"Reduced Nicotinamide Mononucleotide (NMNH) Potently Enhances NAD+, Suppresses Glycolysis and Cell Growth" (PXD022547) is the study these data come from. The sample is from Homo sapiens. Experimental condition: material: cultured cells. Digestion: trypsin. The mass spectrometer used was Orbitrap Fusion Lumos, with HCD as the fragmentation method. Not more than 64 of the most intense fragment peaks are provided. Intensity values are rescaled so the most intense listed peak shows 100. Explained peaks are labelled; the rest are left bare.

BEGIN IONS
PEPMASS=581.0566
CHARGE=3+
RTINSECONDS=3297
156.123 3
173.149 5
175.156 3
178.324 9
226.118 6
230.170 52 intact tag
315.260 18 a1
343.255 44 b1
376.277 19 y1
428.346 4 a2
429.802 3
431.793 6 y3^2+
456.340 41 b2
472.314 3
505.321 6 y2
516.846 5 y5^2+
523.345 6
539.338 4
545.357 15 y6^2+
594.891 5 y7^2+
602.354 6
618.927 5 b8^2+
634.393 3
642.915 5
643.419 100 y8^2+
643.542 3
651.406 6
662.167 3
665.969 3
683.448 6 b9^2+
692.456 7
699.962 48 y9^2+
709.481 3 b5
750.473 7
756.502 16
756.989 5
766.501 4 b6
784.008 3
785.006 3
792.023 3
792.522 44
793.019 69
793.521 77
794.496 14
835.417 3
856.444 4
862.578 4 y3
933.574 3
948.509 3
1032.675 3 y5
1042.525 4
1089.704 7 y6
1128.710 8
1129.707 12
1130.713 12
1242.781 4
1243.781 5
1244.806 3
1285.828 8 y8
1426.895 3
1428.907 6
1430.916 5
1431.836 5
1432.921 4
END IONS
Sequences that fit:
#1 [+229.1629]-ILPVGGIK[+229.1629]EK[+229.1629]: 0.99
Precursor error: -0.1 ppm; Bonds covered: 9 of 9; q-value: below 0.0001; Protein: Lon protease homolog, mitochondrial (LONP1, P36776); Taxon: Homo sapiens; Order not fixed by the main ion series: none